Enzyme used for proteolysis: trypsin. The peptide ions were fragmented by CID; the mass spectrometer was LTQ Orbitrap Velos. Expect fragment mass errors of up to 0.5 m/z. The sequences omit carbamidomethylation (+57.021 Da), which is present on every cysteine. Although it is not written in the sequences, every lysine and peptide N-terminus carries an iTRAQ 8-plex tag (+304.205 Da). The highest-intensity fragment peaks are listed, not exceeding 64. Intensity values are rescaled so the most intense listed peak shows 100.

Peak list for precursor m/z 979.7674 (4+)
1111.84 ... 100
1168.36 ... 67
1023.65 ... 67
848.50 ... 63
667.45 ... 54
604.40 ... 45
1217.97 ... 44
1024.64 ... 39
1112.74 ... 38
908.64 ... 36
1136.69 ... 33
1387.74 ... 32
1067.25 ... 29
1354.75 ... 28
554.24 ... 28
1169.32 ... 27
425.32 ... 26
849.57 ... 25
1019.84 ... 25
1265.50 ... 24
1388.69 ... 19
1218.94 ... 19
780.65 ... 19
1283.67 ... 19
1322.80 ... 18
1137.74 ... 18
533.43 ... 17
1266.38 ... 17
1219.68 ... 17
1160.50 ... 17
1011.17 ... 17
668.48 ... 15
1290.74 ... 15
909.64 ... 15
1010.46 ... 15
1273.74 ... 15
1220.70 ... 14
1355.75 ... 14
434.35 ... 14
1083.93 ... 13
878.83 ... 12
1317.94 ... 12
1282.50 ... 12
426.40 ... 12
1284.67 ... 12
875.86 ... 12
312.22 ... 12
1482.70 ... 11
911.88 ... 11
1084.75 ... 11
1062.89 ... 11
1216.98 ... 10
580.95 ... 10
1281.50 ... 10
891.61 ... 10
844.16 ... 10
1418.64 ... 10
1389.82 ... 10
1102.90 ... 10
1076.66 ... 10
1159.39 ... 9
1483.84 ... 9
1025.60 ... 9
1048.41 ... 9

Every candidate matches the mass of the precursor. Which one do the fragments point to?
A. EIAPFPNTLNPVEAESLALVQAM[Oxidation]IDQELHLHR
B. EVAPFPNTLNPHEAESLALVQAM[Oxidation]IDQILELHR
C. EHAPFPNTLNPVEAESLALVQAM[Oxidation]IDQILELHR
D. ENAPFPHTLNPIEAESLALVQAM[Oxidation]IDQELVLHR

Selected: B, EVAPFPNTLNPHEAESLALVQAM[Oxidation]IDQILELHR. The matched b and y ions number 5 for A, 30 for B, 22 for C and 5 for D.

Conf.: 99%
Marked peaks: 312.22 is y2, 425.32 is y3, 554.24 is y4, 667.45 is y5, 780.65 is y6, 908.64 is y7, 1023.65 is y8, 1136.69 is y9, 1283.67 is y10, 1354.75 is y11, 1482.70 is y12, 1048.41 is y18++, 1083.93 is y19++, 1216.98 is y21++, 1265.50 is y22++, 844.16 is y22+++, 434.35 is b1, 533.43 is b2, 604.40 is b3, 848.50 is b5, 1273.74 is b9, 1387.74 is b10, 1019.84 is b16++, 1111.84 is b18++, 1168.36 is b19++, 1217.97 is b20++, 1159.39 is b19-H2O++, 668.48 is y5 13C, 849.57 is b5 13C, 909.64 is y7 13C, 1024.64 is y8 13C, 1137.74 is y9 13C, 1284.67 is y10 13C, 1355.75 is y11 13C, 1388.69 is b10 13C, 1483.84 is y12 13C